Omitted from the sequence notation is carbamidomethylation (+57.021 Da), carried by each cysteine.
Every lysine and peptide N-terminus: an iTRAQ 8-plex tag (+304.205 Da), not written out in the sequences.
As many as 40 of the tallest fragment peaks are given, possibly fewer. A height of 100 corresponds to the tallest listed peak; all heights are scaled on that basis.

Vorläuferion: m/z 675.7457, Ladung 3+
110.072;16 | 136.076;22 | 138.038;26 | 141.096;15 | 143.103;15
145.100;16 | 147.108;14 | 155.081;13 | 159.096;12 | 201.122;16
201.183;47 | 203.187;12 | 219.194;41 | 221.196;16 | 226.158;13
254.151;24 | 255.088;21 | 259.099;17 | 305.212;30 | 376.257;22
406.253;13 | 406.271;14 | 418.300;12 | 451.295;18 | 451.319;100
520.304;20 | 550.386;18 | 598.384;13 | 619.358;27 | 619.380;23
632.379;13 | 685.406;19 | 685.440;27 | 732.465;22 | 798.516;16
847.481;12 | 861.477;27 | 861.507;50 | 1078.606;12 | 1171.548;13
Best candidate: SGAVLEPGVILSFK
Estimated confidence: confident
Modified residues: only the fixed ones
Precursor mass error: +1.1 ppm
Share of listed intensity explained: 36%
Cleavages seen: 8 of 13
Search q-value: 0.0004
Neutral mass: 2024.215 Da
Peak identities: {"y1": 451.319, "b6": 861.507, "intact tag": 305.212, "internal PGV": 254.151, "b4": 619.380, "b5": 732.465, "b3": 520.304, "y3": 685.406, "y4": 798.516, "y2": 598.384}

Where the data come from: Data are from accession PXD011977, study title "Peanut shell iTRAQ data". The sample analysed here came from Arachis hypogaea. Recorded for this sample: run type: fraction series; material: shell; extract: high-pH reversed-phase peptide fraction; itraq channels: mixed treatment conditions. Digestion: trypsin. The peptides were measured on TripleTOF 5600.